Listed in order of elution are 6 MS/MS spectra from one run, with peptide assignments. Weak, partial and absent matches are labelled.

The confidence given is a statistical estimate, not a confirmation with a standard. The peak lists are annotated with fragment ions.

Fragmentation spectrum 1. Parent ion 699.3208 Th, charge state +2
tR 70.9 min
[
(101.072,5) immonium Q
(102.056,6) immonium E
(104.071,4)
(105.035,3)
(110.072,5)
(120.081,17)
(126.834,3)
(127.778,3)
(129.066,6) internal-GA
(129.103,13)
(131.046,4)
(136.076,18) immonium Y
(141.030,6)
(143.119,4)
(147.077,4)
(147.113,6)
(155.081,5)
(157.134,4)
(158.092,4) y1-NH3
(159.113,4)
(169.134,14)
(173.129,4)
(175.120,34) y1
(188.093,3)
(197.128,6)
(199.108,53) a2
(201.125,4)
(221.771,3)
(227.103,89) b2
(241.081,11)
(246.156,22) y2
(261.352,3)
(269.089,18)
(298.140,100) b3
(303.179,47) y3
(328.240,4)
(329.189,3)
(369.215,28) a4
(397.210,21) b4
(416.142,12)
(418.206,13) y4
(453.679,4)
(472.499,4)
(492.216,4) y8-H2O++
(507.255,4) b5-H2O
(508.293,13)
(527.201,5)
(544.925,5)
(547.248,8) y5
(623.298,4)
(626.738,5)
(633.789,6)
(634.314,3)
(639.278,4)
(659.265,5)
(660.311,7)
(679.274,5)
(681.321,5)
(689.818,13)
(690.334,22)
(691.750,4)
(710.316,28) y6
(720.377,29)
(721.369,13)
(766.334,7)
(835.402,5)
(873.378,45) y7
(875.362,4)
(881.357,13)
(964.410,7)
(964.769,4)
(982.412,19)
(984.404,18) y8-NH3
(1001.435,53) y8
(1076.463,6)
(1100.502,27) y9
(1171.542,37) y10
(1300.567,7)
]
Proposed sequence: PEAVQYYEDGAR - high, 90%
Chemical formula: C61H88N16O22 | Calculated monoisotopic mass: 1396.6259 Da | Share of listed intensity explained: 63% | Backbone bonds with an ion: 10 of 11

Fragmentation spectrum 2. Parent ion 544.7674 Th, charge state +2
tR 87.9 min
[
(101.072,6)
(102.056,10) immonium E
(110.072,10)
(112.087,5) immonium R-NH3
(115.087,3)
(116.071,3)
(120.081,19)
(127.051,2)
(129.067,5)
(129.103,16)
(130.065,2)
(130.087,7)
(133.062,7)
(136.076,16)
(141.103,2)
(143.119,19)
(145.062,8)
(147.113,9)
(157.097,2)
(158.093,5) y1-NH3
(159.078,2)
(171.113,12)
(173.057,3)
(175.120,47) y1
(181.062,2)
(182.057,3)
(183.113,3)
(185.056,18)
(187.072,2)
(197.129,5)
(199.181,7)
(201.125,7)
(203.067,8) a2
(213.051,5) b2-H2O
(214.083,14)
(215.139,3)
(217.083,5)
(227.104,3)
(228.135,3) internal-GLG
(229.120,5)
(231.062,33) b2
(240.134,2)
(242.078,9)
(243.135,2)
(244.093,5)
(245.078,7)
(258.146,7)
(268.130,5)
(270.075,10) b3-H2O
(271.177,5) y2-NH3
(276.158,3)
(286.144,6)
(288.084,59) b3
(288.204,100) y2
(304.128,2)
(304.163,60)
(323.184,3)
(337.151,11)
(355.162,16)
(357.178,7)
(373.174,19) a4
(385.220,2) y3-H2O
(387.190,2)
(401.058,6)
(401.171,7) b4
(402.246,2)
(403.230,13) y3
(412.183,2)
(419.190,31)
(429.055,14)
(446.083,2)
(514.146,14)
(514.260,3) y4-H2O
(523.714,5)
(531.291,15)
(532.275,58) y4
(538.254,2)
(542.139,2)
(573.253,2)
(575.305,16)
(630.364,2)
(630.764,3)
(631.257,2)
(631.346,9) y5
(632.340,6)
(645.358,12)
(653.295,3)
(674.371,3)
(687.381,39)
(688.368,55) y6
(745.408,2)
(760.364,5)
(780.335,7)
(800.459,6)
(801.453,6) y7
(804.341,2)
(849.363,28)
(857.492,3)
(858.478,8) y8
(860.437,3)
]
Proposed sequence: DDGLGVEN(deam)LR - very high, 99%
Chemical formula: C44H73N13O19 | Calculated monoisotopic mass: 1087.5146 Da | Share of listed intensity explained: 43% | Backbone bonds with an ion: 8 of 9

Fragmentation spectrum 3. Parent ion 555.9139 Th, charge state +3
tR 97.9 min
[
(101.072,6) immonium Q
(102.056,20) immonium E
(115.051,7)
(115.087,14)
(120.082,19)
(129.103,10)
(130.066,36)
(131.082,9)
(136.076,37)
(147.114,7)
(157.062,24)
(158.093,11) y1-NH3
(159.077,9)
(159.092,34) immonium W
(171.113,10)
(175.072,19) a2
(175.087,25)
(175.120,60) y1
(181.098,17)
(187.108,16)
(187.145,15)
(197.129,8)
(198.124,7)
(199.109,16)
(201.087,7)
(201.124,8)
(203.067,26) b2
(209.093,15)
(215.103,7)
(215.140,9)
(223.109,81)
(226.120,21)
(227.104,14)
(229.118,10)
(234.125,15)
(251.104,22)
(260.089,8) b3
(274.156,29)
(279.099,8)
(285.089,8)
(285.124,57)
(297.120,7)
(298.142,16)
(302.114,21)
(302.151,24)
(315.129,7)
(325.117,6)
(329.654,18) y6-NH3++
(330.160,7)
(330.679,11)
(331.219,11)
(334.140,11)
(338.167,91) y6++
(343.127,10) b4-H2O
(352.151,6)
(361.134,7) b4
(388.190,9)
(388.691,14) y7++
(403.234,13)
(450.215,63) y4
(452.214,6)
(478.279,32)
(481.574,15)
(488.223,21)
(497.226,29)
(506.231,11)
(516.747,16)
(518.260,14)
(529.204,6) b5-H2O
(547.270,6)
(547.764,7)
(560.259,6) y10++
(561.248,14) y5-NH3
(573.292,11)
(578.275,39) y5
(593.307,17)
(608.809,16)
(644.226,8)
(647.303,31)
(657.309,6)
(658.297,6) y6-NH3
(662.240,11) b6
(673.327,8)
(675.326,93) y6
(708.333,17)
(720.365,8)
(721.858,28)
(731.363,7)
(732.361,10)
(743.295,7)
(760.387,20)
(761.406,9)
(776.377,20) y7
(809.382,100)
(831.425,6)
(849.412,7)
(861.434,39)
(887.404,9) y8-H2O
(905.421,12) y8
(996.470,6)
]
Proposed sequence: SDGTWDVETPQGSMR - very high, 99%
Chemical formula: C68H104N20O27S | Calculated monoisotopic mass: 1664.7100 Da | Share of listed intensity explained: 32% | Backbone bonds with an ion: 11 of 14

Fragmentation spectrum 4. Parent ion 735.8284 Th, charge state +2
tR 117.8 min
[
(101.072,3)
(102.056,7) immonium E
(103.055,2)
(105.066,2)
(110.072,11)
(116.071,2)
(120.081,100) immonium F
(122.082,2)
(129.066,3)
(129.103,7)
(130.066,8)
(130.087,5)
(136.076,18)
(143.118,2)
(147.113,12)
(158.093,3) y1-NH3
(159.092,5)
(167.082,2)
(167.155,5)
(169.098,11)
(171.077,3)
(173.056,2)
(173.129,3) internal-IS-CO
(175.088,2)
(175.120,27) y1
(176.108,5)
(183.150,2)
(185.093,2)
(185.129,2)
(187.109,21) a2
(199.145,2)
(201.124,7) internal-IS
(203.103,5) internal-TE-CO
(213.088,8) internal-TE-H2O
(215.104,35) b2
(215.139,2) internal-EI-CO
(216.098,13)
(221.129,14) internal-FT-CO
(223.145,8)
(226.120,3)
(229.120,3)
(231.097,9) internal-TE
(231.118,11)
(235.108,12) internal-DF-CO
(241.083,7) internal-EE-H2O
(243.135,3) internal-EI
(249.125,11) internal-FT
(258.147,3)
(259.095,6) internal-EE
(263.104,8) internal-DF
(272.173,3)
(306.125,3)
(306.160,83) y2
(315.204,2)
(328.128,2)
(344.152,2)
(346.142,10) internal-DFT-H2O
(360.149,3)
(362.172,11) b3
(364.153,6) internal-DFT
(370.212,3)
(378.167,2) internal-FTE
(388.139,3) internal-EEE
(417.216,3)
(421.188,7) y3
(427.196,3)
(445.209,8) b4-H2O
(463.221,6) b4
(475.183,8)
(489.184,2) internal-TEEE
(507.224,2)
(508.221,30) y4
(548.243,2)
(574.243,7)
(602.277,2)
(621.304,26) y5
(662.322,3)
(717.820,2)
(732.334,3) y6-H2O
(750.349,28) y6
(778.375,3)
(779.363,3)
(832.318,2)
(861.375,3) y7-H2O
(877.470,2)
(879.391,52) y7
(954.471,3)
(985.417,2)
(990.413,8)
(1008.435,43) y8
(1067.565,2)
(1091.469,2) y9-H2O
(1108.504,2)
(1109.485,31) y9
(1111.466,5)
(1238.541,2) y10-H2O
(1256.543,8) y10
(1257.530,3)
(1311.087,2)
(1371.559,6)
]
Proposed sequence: VDFTEEEISN(deam)MR - very high, 99%
Chemical formula: C61H95N15O25S | Calculated monoisotopic mass: 1469.6344 Da | Share of listed intensity explained: 72% | Backbone bonds with an ion: 10 of 11

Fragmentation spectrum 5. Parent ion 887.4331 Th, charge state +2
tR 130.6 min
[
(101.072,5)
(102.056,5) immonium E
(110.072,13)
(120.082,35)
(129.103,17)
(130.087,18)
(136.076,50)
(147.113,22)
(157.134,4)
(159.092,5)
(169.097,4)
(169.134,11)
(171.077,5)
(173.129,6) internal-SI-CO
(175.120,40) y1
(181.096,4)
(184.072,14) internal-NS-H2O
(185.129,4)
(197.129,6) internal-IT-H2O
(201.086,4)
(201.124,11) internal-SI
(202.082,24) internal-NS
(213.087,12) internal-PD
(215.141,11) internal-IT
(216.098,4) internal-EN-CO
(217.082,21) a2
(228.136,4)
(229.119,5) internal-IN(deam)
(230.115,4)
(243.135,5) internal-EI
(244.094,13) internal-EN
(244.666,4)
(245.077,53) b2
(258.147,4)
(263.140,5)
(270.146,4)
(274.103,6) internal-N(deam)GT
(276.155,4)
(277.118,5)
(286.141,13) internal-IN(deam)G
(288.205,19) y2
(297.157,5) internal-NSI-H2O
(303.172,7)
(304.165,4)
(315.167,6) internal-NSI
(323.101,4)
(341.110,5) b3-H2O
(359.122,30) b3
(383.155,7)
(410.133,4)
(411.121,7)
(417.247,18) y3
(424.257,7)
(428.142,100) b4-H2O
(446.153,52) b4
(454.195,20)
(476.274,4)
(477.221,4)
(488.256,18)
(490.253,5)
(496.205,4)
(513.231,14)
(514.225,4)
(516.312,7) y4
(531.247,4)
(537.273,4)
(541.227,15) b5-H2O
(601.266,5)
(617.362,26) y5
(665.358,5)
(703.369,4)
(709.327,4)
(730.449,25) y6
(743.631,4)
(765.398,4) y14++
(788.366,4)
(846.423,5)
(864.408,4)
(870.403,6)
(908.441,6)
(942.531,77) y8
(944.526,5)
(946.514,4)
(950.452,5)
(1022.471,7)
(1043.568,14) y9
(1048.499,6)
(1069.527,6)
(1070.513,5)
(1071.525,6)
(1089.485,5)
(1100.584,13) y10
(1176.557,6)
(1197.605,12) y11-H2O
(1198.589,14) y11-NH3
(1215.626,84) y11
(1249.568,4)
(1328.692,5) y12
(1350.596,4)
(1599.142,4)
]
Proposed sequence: DENSIN(deam)GTPDITVEIR - very high, 99%
Chemical formula: C73H120N20O31 | Calculated monoisotopic mass: 1772.8428 Da | Share of listed intensity explained: 62% | Backbone bonds with an ion: 13 of 15

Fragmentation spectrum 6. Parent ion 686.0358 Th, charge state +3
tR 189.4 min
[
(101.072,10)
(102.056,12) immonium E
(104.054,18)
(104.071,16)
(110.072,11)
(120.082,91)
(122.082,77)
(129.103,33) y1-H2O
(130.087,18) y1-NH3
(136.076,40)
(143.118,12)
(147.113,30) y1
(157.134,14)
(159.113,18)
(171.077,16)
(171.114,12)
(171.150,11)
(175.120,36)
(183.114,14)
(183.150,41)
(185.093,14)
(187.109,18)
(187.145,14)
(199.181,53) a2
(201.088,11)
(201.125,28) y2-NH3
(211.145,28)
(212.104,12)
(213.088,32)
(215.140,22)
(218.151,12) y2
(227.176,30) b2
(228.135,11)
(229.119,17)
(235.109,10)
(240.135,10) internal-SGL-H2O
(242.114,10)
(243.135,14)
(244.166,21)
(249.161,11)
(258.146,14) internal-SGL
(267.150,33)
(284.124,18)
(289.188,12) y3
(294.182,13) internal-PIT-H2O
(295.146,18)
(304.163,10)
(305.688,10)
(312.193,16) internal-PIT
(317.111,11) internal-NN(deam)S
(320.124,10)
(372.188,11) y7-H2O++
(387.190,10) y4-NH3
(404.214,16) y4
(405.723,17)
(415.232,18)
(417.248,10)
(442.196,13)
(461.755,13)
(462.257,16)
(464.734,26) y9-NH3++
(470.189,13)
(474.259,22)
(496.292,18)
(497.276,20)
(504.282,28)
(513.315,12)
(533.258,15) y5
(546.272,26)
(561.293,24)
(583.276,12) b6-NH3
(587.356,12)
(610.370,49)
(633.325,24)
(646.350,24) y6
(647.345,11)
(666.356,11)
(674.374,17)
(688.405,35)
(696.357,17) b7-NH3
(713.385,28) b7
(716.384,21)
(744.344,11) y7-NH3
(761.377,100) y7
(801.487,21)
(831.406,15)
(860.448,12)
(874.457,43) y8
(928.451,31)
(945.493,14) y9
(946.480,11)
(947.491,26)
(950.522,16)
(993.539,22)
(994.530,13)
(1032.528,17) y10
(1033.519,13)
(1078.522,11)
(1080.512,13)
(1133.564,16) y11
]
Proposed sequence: ILNN(deam)SGLPITSAIDLEDAAK - low, 55%; alternatively ILN(deam)NSGLPITSAIDLEDAAK - low, 40%

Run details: Species sampled: Homo sapiens. Conditions of this sample: method: Q Exactive, LC-MS/MS. Cleavage enzyme: trypsin. The spectra were recorded with HCD fragmentation.